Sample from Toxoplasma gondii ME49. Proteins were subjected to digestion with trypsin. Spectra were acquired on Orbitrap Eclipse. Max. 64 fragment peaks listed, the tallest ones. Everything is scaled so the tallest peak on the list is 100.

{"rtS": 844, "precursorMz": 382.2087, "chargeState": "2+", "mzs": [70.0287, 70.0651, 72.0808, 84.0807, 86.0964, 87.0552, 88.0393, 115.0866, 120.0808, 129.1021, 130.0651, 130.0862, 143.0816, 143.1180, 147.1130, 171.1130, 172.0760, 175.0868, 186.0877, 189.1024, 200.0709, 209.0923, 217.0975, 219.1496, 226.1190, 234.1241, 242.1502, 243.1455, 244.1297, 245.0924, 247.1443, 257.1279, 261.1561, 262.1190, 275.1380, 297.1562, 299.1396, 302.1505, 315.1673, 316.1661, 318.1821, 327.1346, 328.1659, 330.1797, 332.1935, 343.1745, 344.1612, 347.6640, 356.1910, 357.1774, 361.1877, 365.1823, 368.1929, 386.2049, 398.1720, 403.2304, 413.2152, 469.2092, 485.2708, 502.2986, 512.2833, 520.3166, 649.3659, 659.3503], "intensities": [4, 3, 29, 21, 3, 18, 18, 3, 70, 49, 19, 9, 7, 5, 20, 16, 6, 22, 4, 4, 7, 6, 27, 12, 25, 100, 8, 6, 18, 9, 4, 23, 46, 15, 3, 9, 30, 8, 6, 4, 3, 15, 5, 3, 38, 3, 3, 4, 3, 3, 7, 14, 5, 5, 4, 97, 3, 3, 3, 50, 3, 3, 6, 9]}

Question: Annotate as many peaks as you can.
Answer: 147.1130: y1 | 261.1561: y2 | 332.1935: y3 | 403.2304: y4 | 502.2986: y5 | 649.3659: y6 | 262.1190: b2 | 361.1877: b3 | 129.1021: y1-H2O | 130.0862: y1-NH3 | 243.1455: y2-H2O | 244.1297: y2-NH3 | 315.1673: y3-NH3 | 386.2049: y4-NH3 | 485.2708: y5-NH3 | 245.0924: b2-NH3 | 343.1745: b3-H2O | 344.1612: b3-NH3 | 87.0552: a1 | 234.1241: a2 | 115.0866: int(AA-CO) | 143.0816: int(AA) | 143.1180: int(VA-CO) | 171.1130: int(VA) | 186.0877: int(AN) | 219.1496: int(FV-CO) | 242.1502: int(VAA) | 247.1443: int(FV) | 318.1821: int(FVA) | 356.1910: int(VAAN) | 72.0808: imm(V) | 84.0807: imm(K-NH3) | 120.0808: imm(F)

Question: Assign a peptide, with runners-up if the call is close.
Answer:
1. NFVAANK (99%)

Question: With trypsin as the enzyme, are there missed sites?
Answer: There are none.

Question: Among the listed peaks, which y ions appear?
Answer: y1, y2, y3, y4, y5 and y6.